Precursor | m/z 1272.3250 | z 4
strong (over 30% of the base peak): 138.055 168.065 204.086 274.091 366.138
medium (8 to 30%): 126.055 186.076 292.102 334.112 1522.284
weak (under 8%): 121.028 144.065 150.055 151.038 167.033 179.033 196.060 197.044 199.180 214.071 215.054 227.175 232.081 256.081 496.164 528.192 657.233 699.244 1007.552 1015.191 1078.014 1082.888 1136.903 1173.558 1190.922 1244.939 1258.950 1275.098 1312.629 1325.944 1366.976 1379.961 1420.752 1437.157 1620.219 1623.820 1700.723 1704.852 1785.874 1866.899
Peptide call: not identified
Precursor neutral mass: 5085.271 Da

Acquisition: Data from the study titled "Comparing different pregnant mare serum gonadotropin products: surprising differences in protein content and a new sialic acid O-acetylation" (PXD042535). The origin of the sample is Equus caballus. Experimental condition: material: pregnant mare serum gonadotropin product; product: company D. Digestion enzyme: trypsin. The mass spectrometer used for acquisition was Q Exactive.